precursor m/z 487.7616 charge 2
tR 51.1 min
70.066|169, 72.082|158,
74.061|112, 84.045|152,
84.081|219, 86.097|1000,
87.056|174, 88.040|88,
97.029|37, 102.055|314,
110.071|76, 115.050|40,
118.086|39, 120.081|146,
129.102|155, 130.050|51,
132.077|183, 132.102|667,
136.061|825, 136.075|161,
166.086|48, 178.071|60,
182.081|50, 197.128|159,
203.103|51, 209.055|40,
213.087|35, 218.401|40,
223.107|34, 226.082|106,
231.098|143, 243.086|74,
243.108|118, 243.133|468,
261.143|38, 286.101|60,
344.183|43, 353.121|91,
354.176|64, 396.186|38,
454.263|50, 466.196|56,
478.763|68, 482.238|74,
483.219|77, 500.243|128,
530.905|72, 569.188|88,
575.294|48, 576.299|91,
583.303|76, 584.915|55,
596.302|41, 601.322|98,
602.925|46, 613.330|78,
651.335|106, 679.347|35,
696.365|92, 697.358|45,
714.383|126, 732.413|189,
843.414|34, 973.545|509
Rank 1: NQKELTEL - 0.99
PTMs: none; Theoretical neutral mass: 973.5080 Da; Mass error: +0.6 ppm; Backbone bonds with an ion: 5 of 7; Source protein: Fatty acid CoA ligase Acsl3 (ACSL3, O95573); Position in protein: 628-635; Protein's organism: Homo sapiens; Measured neutral mass: 973.509 Da
Assignments: [(132.102, "y1+ +L"), (261.143, "y2+ +E"), (732.413, "y6+"), (243.108, "b2+ +NQ"), (500.243, "b4+ +KE"), (613.330, "b5+ +L"), (714.383, "b6+ +T"), (843.414, "b7+ +E"), (243.133, "y2-H2O+"), (344.183, "y3-H2O+"), (226.082, "b2-NH3+"), (354.176, "b3-NH3+"), (482.238, "b4-H2O+"), (483.219, "b4-NH3+"), (596.302, "b5-NH3+"), (696.365, "b6-H2O+"), (697.358, "b6-NH3+"), (87.056, "a1+"), (478.763, "precursor-H2O++"), (203.103, "int(TE-CO)"), (213.087, "int(TE-H2O)"), (231.098, "int(TE)"), (74.061, "immonium T"), (84.045, "immonium E-H2O"), (84.081, "immonium K-NH3"), (86.097, "immonium L/I"), (102.055, "immonium E")]

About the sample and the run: Sample origin: Homo sapiens. Experimental condition: extract: MHC class I immunoprecipitated peptides. Digestion: none; peptides measured without protease treatment. Instrument used: orbitrap.